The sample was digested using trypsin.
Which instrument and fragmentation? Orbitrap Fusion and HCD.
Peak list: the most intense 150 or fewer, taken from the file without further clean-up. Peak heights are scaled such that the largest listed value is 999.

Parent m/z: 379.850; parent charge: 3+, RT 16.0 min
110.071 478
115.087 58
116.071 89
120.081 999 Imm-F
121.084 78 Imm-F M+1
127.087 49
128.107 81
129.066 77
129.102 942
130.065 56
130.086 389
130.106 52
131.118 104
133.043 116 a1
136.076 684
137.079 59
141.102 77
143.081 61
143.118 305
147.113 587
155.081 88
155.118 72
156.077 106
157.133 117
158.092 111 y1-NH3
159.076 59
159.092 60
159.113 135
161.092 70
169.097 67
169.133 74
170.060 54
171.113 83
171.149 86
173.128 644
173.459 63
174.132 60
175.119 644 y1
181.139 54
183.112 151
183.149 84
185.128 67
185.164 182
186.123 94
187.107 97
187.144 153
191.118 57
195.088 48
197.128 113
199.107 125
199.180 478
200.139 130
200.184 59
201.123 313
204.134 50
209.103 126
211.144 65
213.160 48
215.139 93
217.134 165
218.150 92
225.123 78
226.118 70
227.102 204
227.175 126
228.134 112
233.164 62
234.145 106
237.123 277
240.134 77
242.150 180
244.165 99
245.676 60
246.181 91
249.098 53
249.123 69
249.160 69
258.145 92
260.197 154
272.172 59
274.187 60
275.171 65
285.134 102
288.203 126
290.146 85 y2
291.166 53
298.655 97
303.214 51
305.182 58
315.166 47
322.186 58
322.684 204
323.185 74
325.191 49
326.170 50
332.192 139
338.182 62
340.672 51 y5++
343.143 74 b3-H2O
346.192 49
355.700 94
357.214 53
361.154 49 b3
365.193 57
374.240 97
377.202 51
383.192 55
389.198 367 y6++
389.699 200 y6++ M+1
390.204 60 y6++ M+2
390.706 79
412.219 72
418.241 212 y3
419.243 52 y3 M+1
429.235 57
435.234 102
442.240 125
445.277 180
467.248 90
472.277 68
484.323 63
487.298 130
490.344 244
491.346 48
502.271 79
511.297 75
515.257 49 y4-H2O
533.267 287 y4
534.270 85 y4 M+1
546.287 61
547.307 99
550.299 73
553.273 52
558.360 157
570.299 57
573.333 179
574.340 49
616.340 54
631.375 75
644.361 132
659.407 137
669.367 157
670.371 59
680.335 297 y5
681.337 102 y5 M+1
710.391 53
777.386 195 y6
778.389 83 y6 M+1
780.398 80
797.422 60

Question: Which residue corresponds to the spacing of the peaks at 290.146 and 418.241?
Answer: For a gap of 128.095, the match is lysine (K), with residue mass 128.095.

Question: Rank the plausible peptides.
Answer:
#1 C[+57.0215]SLPFDKDR (confidence 95%)

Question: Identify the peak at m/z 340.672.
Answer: The peak at m/z 340.672 belongs to y5++, i.e. the last 5 residues (FDKDR), charge 2+.

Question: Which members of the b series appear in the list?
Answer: b3.

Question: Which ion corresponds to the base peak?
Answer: The signal at m/z 120.081 corresponds to Imm-F, namely the immonium ion of phenylalanine.